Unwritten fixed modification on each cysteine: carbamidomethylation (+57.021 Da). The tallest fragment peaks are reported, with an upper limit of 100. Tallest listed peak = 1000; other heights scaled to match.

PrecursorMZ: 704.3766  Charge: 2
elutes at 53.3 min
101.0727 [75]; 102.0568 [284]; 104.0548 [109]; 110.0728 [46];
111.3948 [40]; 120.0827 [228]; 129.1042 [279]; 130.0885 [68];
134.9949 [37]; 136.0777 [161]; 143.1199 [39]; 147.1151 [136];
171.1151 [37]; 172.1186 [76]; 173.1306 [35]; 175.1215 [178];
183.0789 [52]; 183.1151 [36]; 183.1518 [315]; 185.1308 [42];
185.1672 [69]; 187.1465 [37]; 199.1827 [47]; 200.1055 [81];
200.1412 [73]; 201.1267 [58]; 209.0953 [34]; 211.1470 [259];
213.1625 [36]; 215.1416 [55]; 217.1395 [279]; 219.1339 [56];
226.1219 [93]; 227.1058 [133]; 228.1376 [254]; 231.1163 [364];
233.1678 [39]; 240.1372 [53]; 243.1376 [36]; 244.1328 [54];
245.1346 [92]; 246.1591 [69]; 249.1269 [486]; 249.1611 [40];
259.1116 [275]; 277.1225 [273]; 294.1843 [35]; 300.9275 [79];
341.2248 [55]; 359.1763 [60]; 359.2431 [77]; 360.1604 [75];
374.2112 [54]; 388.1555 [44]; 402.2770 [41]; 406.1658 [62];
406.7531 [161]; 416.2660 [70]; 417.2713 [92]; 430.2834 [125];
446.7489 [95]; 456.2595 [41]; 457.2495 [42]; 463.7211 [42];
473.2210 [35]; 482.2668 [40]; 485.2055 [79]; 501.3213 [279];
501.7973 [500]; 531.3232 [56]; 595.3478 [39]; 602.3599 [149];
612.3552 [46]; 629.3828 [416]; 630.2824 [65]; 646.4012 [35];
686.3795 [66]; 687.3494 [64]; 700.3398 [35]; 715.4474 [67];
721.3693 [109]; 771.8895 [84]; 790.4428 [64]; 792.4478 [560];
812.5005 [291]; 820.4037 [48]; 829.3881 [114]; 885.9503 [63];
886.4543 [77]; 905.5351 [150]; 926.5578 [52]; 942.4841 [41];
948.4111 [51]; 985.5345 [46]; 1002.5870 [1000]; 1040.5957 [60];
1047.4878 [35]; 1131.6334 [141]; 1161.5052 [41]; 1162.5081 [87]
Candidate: EFEPLYQAALAR
Confidence: 99%
Close rivals: nothing close
Monoisotopic mass: 1406.7194 Da
Precursor error: +13.7 ppm
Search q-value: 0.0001
Protein: DNA topoisomerase 3 (topB, A0A2X0QJF9)
Neutral mass: 1406.739 Da
Order not fixed by the main ion series: E1-F2
Labelled peaks: 101.0727: Q immonium | 102.0568: a1 | 120.0827: F immonium | 136.0777: Y immonium | 175.1215: y1 | 183.1518: int(PL-CO) | 185.1308: int(AL) | 209.0953: int(EP-H2O) | 211.1470: int(PL) | 227.1058: int(EP) | 246.1591: y2 | 249.1269: a2 | 259.1116: b2-H2O | 277.1225: b2 | 359.2431: y3 | 374.2112: int(PLY) | 388.1555: b3-H2O | 406.1658: b3 | 430.2834: y4 | 485.2055: b4-H2O | 501.3213: y5 | 501.7973: y9^2 | 612.3552: y6-NH3 | 629.3828: y6 | 792.4478: y7 | 905.5351: y8 | 1002.5870: y9 | 1131.6334: y10
Likely interfering peptide: AQKQEDEPFNNPLAEALAK/3 at m/z 705.04, with 147.1151: y1 | 200.1055: b2 | 402.2770: y4 | 456.2595: b4 | 531.3232: y5 | 602.3599: y6 | 700.3398: b6 | 715.4474: y7 | 812.5005: y8 | 1040.5957: y10

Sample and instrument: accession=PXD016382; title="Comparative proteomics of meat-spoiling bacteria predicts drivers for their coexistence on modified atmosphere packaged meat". Cleaved with trypsin. Acquisition: HCD on Q Exactive HF-X.